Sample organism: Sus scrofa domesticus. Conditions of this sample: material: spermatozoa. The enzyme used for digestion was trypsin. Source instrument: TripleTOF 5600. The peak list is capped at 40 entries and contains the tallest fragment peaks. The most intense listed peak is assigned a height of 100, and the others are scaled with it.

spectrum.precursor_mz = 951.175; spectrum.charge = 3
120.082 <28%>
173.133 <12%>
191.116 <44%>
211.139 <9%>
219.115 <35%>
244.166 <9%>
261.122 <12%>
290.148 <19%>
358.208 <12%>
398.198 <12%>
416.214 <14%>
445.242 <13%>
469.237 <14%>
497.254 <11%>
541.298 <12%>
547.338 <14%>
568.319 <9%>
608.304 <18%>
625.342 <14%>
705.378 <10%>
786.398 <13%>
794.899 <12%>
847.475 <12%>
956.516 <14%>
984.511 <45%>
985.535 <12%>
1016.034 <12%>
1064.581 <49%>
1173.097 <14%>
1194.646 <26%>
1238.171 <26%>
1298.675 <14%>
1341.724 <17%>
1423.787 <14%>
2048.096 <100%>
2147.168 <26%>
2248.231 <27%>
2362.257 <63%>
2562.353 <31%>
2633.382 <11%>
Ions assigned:
120.082 imm(F)
191.116 a(2)
219.115 b(2)
261.122 int(PY)
290.148 b(3)
416.214 int(SLNT)
547.338 y(5)
1016.034 y(17)-NH3++
1064.581 y(9)
1173.097 y(20)-NH3++
1238.171 y(21)++
1423.787 y(12)
2048.096 y(17)
2147.168 y(18)
2248.231 y(19)
2362.257 y(20)
2562.353 y(22)
2633.382 y(23)
Likeliest peptide: AFASLNTVPEELRPYVPLFC(cam)SVLTK
Posterior probability: 90%
Share of listed intensity explained: 63%; Bond coverage: 10 of 24